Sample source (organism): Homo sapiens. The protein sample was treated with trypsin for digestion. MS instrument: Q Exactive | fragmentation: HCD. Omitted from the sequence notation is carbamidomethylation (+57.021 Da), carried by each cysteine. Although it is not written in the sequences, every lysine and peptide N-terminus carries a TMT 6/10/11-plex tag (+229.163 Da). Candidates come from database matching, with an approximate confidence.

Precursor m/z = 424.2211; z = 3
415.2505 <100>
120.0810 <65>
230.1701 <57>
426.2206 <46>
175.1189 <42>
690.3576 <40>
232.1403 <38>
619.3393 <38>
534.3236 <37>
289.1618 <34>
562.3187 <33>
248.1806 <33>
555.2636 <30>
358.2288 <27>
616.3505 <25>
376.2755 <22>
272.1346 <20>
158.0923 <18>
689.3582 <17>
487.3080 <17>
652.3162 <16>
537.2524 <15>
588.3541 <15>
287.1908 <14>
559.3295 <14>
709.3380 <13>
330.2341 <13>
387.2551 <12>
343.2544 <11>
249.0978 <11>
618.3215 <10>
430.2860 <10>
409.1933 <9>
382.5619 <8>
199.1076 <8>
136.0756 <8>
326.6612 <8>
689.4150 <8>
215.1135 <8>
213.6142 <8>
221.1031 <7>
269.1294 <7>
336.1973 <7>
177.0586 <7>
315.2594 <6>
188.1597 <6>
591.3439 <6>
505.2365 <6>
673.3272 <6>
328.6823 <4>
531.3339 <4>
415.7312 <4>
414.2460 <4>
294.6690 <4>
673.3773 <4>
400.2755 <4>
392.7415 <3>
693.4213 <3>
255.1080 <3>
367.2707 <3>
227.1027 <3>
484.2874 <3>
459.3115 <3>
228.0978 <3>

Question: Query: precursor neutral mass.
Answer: Computed: 1269.641 Da. Method: (m/z − 1.00728) × 3.

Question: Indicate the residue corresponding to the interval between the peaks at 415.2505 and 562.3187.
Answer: The spacing of 147.0682 matches phenylalanine (F), whose residue mass is 147.0684.

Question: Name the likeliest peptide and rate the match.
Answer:
* GAGFGPQ[+0.9840]HNR - 0.99

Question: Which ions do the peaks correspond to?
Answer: 415.2505 b3 | 120.0810 imm(F) | 230.1701 intact tag | 426.2206 y3 | 175.1189 y1 | 619.3393 b5 | 534.3236 a4 | 289.1618 y2 | 562.3187 b4 | 555.2636 y4 | 358.2288 b2 | 272.1346 y2-NH3 | 158.0923 y1-NH3 | 652.3162 y5 | 537.2524 y4-H2O | 287.1908 b1 | 709.3380 y6 | 330.2341 a2 | 387.2551 a3 | 409.1933 y3-NH3 | 199.1076 internal PQ[+0.9840]-CO | 326.6612 y5++ | 213.6142 y3++ | 591.3439 a5 | 227.1027 internal PQ[+0.9840]